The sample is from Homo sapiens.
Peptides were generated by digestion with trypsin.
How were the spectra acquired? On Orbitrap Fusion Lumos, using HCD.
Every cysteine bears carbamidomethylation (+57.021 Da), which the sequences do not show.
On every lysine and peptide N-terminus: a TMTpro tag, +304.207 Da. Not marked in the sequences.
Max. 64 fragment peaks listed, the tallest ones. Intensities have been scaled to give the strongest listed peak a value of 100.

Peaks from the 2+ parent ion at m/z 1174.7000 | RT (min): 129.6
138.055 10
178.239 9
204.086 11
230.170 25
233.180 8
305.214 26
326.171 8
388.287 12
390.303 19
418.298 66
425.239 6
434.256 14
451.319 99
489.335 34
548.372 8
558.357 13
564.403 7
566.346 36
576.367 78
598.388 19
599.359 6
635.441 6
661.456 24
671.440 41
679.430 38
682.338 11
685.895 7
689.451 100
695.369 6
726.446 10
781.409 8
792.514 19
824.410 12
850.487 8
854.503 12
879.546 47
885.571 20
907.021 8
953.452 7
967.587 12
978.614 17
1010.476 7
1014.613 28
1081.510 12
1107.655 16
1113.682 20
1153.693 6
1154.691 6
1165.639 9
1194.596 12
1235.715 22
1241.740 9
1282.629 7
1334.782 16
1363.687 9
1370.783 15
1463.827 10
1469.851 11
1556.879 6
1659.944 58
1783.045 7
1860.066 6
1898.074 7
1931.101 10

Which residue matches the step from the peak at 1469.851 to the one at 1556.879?
The separation is 87.028, consistent with serine (S) at residue mass 87.032.

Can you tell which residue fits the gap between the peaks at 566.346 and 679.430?
The gap comes to 113.084. The residue that fits is leucine or isoleucine (L/I), residue mass 113.084.

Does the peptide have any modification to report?
No.

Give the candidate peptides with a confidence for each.
IASLPVEVQEVSLLDK
Conf.: 0.99
Not ruled out: none

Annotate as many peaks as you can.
{"305.214": "tag ion", "326.171": "internal PVE", "390.303": "a1", "418.298": "b1", "425.239": "internal PVEV", "451.319": "y1", "489.335": "b2", "548.372": "a3", "558.357": "b3-H2O", "566.346": "y2", "576.367": "b3", "661.456": "a4", "671.440": "b4-H2O", "679.430": "y3", "682.338": "internal PVEVQE", "689.451": "b4", "792.514": "y4", "879.546": "y5", "885.571": "b6", "978.614": "y6", "1014.613": "b7", "1107.655": "y7", "1113.682": "b8", "1235.715": "y8", "1241.740": "b9", "1334.782": "y9", "1370.783": "b10", "1463.827": "y10", "1469.851": "b11", "1556.879": "b12", "1659.944": "y12", "1783.045": "b14", "1860.066": "y14", "1898.074": "b15", "1931.101": "y15"}
Likely interfering peptide: EFNEEGALSVLQQFK/2 at m/z 1174.14, with y2 598.388, b3 695.369, y3 726.446, b4 824.410, y4 854.503, b5 953.452, y5 967.587, b6 1010.476, b7 1081.510, y7 1153.693, b8 1194.596